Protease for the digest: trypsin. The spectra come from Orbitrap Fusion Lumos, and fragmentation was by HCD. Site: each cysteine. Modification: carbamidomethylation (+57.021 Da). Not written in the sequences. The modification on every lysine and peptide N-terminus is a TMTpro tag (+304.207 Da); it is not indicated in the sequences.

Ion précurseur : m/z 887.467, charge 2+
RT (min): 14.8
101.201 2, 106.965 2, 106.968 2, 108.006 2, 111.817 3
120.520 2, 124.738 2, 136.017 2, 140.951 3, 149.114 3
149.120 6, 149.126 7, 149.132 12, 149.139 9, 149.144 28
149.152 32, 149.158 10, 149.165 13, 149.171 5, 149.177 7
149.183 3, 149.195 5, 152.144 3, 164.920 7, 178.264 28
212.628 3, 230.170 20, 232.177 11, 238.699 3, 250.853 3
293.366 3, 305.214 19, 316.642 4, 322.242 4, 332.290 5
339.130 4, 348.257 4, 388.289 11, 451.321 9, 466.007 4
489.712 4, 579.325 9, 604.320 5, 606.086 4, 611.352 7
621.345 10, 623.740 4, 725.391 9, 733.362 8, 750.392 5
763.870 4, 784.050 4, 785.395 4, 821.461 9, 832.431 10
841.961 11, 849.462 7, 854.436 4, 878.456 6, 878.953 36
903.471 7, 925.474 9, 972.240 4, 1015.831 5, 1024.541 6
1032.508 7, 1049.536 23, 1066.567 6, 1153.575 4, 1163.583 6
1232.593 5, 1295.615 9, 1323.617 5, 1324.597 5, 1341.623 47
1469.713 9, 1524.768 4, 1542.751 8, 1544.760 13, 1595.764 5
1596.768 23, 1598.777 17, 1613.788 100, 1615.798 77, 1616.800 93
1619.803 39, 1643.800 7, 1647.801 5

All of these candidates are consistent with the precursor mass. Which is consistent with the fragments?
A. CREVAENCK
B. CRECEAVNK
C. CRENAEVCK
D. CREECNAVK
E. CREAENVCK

The answer is A.

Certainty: 99%
Explained peaks: 451.321 is y1 +K, 611.352 is y2 +C, 725.391 is y3 +N, 854.436 is y4 +E, 925.474 is y5 +A, 1024.541 is y6 +V, 1153.575 is y7 +E, 621.345 is b2 +CR, 750.392 is b3 +E, 849.462 is b4 +V, 1049.536 is b6 +AE, 1163.583 is b7 +N, 1323.617 is b8 +C, 604.320 is b2-NH3, 733.362 is b3-NH3, 832.431 is b4-NH3, 903.471 is b5-NH3, 1032.508 is b6-NH3, 821.461 is a4, 1295.615 is a8, 878.456 is parent-H2O++, 878.953 is parent-NH3++, 305.214 is cleaved tag